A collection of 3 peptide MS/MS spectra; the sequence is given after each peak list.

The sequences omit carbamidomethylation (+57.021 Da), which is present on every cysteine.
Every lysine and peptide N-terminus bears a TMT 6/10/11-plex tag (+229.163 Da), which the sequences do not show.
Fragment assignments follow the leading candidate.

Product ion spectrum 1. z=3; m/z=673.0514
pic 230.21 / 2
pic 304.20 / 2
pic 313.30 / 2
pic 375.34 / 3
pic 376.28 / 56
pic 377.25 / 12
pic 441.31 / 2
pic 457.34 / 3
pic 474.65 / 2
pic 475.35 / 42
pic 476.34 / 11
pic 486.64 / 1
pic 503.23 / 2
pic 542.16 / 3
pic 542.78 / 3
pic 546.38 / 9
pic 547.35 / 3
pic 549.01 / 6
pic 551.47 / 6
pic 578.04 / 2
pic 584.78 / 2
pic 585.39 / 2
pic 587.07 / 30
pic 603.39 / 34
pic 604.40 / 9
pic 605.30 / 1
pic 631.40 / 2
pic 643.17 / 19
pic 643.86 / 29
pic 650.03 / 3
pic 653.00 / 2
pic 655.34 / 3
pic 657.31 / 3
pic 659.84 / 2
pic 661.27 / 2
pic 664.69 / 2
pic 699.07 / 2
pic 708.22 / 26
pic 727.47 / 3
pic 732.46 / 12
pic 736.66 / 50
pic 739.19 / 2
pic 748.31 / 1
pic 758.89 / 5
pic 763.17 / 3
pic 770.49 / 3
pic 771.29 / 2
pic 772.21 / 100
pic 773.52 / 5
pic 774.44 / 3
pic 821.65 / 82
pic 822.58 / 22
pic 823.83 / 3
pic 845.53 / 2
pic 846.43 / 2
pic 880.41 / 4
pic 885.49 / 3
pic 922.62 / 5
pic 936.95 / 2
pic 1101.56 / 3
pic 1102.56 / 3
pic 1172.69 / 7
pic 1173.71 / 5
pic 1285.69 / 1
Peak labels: 376.28 y1; 475.35 y2; 546.38 y3; 585.39 y4-18; 603.39 y4; 604.40 y4 M+1; 732.46 y5; 770.49 b5; 845.53 y6; 885.49 b6; 1101.56 b8; 1102.56 b8 M+1; 1285.69 b10
Best hit: WLGALDSEAIEGAVK (99%)
Formula: C86[13C]8H151N19[15N]2O27
Precursor mass error: +1.3 ppm
Intensity explained: 27%
Residues whose order the peaks leave open: W1-L5, S7-E8

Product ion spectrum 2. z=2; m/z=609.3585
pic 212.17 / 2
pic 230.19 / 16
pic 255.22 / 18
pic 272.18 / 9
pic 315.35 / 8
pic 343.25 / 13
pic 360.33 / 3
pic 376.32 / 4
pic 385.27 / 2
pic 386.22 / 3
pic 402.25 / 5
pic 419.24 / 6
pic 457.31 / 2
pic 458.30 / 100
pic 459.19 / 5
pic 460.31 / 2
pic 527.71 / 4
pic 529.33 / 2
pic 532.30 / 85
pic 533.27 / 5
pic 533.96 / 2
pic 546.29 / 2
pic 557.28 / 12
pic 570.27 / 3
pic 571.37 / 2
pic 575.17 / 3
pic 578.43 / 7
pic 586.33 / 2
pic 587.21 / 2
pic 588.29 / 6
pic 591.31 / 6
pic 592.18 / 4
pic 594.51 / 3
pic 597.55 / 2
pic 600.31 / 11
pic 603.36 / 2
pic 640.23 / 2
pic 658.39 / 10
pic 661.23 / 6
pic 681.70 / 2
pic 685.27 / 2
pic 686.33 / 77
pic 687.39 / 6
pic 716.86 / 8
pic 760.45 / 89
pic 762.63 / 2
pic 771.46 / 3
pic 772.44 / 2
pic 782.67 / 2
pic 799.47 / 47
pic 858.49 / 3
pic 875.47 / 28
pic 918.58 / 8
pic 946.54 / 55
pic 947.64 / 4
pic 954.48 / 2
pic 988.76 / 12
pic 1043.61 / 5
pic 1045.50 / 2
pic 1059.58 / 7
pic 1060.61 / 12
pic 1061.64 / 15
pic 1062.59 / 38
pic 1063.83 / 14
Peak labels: 272.18 y2; 343.25 b1; 419.24 y3; 458.30 b2; 760.45 y6; 799.47 b5; 875.47 y7; 946.54 b6; 1043.61 b7
Best hit: LDVELFPR (98%)
Formula: C54[13C]4H93N12[15N]O15
Precursor mass error: +0.5 ppm
Intensity explained: 43%
Residues whose order the peaks leave open: V3-L5

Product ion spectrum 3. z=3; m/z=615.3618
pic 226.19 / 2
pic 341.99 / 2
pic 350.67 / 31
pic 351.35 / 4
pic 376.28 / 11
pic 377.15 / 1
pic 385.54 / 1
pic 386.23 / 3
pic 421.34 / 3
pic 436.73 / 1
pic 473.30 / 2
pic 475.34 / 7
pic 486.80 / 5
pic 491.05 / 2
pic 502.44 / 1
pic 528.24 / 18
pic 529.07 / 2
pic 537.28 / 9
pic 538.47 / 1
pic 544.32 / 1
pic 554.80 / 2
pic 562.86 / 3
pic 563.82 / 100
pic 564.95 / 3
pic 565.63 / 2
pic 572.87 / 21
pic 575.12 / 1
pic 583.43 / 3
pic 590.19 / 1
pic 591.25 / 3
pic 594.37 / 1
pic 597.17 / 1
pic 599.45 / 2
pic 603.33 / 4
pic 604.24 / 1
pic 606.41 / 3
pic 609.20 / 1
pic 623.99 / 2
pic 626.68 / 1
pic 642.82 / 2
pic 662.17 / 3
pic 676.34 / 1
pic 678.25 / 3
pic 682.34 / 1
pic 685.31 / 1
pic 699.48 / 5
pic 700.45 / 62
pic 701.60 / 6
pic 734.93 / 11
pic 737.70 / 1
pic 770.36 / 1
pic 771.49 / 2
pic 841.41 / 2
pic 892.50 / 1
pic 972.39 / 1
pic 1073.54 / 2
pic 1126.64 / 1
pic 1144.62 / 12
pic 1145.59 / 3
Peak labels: 376.28 y1; 475.34 y2; 700.45 y4; 771.49 y5; 1144.62 b9
Best hit: VEVNVAMTAPQVK (90%)
Formula: C76[13C]8H144N18[15N]2O23S
Precursor mass error: -0.4 ppm
Intensity explained: 25%
Residues whose order the peaks leave open: V1-T8, P10-Q11

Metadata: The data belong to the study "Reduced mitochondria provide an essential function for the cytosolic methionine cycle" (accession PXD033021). The material is from Paratrimastix pyriformis. Proteins were digested with trypsin. Instrument: Orbitrap Fusion; fragmentation: CID.